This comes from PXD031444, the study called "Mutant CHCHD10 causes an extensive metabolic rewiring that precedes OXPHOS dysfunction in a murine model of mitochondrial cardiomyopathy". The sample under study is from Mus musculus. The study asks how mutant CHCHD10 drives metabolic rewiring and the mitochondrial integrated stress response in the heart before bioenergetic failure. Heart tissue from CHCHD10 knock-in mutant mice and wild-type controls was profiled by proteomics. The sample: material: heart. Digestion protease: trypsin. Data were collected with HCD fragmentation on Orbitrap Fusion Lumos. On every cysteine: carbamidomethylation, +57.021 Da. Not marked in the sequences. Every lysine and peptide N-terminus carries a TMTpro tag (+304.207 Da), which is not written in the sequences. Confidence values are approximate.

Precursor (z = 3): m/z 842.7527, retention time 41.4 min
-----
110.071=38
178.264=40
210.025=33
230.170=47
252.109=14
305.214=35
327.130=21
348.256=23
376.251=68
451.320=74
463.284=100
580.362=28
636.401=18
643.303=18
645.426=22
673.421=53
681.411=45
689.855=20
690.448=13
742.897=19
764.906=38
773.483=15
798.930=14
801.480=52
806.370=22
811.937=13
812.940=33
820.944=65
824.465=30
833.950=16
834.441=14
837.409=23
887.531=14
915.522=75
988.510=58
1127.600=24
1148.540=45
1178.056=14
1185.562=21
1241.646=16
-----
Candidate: ASPLQNPDNHCFCTEK
Confidence: 0.99
Mods: only the fixed ones | Formula: C95[13C]14H170N26[15N]4O34S2 | Share of listed intensity explained: 66% | Bond coverage: 12 of 15 | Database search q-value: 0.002 | Species: Mus musculus | Termini: one end was not made by the enzyme | Stretches of unproven order: P3-L4, P7-D8, F12-C13
Peak identities: 463.28 [b2], 915.52 [b6], 451.32 [y1], 376.25 [b1], 988.51 [y5], 673.42 [b4], 801.48 [b5], 681.41 [y3], 1148.54 [y6], 110.07 [imm. H], 305.21 [cleaved tag], 580.36 [y2], 1127.60 [b8], 348.26 [a1], 806.37 [y10++], 645.43 [a4], 327.13 [internal NPD], 689.86 [b10++], 643.30 [y7++], 1241.65 [b9], 773.48 [a5], 252.11 [internal NH], 887.53 [a6]